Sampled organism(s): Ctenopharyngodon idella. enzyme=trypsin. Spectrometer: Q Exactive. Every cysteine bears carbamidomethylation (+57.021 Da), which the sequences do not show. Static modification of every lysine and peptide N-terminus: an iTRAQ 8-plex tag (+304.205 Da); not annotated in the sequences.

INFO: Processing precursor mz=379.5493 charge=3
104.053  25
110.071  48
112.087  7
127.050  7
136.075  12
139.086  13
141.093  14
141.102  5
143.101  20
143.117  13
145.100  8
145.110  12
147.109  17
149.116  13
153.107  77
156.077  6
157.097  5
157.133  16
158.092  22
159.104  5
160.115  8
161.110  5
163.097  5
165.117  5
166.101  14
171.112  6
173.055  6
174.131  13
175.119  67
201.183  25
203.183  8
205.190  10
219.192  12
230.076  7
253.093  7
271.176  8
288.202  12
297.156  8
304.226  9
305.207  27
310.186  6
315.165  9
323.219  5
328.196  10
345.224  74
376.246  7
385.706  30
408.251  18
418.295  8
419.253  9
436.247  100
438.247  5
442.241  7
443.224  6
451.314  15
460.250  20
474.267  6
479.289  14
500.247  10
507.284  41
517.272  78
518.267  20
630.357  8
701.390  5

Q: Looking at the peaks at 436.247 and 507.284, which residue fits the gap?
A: Between the peaks lies a gap of 71.037, matching alanine (A), for which the residue mass is 71.037.

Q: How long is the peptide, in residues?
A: A total of 8 residues.

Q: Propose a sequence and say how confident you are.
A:
* MALGN[Deamidated]GLR [0.99]

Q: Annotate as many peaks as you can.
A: 436.247 is b1, 517.272 is y5, 345.224 is y3, 175.119 is y1, 507.284 is b2, 104.053 is immonium M, 158.092 is y1-NH3, 460.250 is y4, 408.251 is a1, 479.289 is a2, 143.117 is internal-LG-CO, 288.202 is y2, 328.196 is y3-NH3, 500.247 is y5-NH3, 271.176 is y2-NH3, 630.357 is y6, 230.076 is internal-GN[Deamidated]G, 112.087 is immonium R-NH3, 442.241 is y4-H2O, 443.224 is y4-NH3, 171.112 is internal-LG, 173.055 is internal-GN[Deamidated], 701.390 is y7